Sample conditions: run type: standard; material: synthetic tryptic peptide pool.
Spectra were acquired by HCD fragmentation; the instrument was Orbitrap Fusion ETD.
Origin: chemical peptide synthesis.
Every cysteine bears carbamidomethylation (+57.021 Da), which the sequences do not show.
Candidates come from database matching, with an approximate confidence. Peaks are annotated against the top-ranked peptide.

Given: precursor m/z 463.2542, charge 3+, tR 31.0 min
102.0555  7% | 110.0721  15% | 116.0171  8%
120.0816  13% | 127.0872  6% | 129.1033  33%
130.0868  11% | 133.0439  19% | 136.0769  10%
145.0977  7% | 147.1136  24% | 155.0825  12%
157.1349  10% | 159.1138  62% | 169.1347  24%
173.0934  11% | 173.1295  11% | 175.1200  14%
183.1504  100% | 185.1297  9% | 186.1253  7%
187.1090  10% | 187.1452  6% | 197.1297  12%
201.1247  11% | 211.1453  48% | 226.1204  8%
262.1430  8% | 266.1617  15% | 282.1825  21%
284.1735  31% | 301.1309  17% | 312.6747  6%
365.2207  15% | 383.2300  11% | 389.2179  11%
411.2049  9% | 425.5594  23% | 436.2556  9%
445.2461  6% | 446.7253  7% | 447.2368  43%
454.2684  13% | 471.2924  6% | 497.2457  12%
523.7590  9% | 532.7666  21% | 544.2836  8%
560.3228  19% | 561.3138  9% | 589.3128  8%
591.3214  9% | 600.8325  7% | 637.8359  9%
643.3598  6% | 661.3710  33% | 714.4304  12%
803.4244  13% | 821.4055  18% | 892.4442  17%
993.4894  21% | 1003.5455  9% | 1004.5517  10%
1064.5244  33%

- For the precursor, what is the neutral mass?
  From (m/z − 1.00728) × 3 we get 1386.741 Da.

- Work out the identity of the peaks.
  {"y(1) +K": 147.1136, "y(2) +H": 284.1735, "y(3) +Y": 447.2368, "y(4) +I": 560.3228, "y(5) +T": 661.3710, "y(6) +C": 821.4055, "y(6) 2+": 411.2049, "y(7) +A": 892.4442, "y(7) 2+": 446.7253, "y(8) +T": 993.4894, "y(8) 2+": 497.2457, "y(9) +A": 1064.5244, "y(9) 2+": 532.7666, "y(10) 2+ +I": 589.3128, "y(11) 2+ +P": 637.8359, "y(11) 3+": 425.5594, "b(2) +IP": 211.1453, "y(1)-H2O": 129.1033, "y(1)-NH3": 130.0868, "y(2)-H2O": 266.1617, "y(5)-H2O": 643.3598, "y(9)-H2O 2+": 523.7590, "a(2)": 183.1504, "internal AT-CO": 145.0977, "internal AT-H2O": 155.0825, "internal IA-CO": 157.1349, "internal AT": 173.0934, "internal IA": 185.1297, "internal PIA": 282.1825, "internal YH": 301.1309, "internal PIAT": 383.2300, "internal PIATA": 454.2684, "imm(H)": 110.0721, "imm(C(cam))": 133.0439, "imm(Y)": 136.0769}

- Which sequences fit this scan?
  IPIATACTIYHK
Conf.: 0.99